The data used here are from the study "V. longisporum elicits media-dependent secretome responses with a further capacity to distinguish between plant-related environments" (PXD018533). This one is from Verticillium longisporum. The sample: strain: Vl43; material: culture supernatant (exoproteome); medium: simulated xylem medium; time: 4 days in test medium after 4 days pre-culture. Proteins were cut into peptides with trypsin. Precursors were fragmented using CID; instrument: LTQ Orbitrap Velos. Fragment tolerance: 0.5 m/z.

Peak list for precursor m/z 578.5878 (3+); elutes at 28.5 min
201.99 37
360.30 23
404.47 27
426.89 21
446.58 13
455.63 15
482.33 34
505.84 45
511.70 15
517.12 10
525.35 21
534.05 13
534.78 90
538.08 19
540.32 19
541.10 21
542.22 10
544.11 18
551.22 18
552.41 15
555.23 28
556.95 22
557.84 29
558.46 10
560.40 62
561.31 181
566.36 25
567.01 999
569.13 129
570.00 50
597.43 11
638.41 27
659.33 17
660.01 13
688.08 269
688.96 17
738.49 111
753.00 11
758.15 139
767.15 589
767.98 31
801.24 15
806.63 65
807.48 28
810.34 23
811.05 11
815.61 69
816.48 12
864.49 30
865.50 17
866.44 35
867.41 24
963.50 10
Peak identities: 201.99 b2, 360.30 b4, 404.47 y6²⁺, 426.89 b9-H2O²⁺, 534.78 y15-H2O³⁺, 569.13 b12²⁺, 688.08 y12²⁺, 738.49 y13²⁺, 758.15 y14-H2O²⁺, 767.15 y14²⁺, 810.34 y15²⁺, 864.49 y7, 865.50 y7 iso1
Rank 1: NSGTGC[Carbamidomethyl]GHVGPIN[Deamidated]C[Carbamidomethyl]FR
Probability: 0.90
Alternative assignments: none
Precursor mass error: +0.3 ppm
Intensity explained: 42%
Bonds covered: 7 of 15
Order taken from the database: G5-V9, P11-I12, N13-R16